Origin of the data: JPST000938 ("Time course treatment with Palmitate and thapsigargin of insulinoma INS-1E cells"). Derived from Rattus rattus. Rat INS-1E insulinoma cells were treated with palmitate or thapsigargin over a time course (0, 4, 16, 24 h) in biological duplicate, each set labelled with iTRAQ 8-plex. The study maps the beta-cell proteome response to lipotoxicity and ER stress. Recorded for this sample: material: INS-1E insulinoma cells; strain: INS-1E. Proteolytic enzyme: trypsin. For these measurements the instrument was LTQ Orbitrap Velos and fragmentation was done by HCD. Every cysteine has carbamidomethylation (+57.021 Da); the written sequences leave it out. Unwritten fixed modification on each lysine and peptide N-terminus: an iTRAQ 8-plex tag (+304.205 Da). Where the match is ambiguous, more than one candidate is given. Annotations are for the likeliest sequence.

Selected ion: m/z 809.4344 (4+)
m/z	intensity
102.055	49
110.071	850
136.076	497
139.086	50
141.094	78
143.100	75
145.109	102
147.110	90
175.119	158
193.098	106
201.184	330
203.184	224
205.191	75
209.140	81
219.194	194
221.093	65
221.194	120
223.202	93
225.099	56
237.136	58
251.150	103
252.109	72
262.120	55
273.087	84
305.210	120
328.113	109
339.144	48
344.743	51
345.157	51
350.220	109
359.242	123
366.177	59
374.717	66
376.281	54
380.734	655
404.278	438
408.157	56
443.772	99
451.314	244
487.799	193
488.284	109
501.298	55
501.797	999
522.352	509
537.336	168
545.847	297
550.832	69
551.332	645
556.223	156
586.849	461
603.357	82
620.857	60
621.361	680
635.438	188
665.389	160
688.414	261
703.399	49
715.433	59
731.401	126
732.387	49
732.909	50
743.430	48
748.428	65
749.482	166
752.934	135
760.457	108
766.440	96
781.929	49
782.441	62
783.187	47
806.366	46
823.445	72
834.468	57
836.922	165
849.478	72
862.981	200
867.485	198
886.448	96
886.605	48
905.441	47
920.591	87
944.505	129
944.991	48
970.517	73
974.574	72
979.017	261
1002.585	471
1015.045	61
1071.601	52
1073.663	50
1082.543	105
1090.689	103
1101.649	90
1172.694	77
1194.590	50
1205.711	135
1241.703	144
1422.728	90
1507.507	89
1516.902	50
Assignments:
110.071 imm H
136.076 imm Y
305.210 intact tag
328.113 int. PDD
339.144 int. SHN
350.220 int. LHV
366.177 int. DLH
376.281 a1
404.278 b1
443.772 y5^2
451.314 y1
522.352 y2
556.223 int. PDDLD
635.438 y3
665.389 b3
748.428 b4-H2O
749.482 y4
766.440 b4
781.929 y11^2
782.441 y11^2 13C
836.922 b12^2
849.478 b5-H2O
867.485 b5
886.448 b13^2
944.505 y22^3
1194.590 b8
1422.728 b10
Sequence: VFNTTPDDLDLHVIYDVSHNIAK
Assignment confidence: very strong
Modifications: only the fixed ones
Formula: C132[13C]14H228N36[15N]2O44
Calculated mass: 3233.7182 Da
Error: -3.0 ppm
Share of listed intensity explained: 32%
Backbone bonds with an ion: 13 of 22
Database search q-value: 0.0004
From protein: RNA-splicing ligase RtcB homolog (Rtcb, Q6AYT3)
Position in protein: 335-357